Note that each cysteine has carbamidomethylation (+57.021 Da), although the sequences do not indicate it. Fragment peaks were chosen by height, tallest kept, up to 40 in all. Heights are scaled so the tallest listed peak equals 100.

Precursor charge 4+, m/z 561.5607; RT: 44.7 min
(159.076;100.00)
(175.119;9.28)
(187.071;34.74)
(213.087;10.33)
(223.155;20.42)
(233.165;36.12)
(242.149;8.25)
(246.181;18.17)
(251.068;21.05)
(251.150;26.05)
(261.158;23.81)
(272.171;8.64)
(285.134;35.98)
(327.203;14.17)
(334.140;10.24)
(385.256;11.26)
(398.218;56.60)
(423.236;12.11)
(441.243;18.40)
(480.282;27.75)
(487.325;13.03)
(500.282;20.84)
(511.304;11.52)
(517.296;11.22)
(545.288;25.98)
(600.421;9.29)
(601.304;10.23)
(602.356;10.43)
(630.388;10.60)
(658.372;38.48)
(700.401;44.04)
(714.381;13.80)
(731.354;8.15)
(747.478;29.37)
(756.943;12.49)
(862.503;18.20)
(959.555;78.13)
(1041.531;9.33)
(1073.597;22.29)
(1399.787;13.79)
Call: DAFLFHIPTKNPDFLQIVK [0.99]
Mods: none
Formula: C108H163N25O27
Calculated mass: 2242.2150 Da
Precursor mass error: -0.6 ppm
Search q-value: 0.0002
Residues the ladder does not order: D1-A2, L4-H6, P8-K10, F14-L15, Q16-I17, V18-K19
What each peak is: 159.08: a(2); 959.56: y(8); 398.22: int(LFH); 700.40: y(12) 2+; 233.17: int(FL-CO); 285.13: int(FH); 187.07: b(2); 747.48: y(6); 480.28: y(8) 2+; 251.15: int(HI); 545.29: int(FLFH); 261.16: int(FL); 1073.60: y(9); 223.16: int(HI-CO); 441.24: int(PTKN); 862.50: y(7); 246.18: y(2); 327.20: int(PTK); 714.38: int(PDFLQI); 1399.79: y(12); 487.33: y(4); 756.94: y(13) 2+; 511.30: int(LFHI); 213.09: int(PD); 334.14: b(3); 242.15: int(LQ); 731.35: b(6)

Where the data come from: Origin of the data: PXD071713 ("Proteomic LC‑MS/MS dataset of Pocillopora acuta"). Species: Pocillopora acuta. Recorded for this sample: material: whole larvae (pool of 10); time: stage 4 settler. Proteolysis: trypsin. The instrument in this experiment was Q Exactive HF; ions were fragmented by HCD.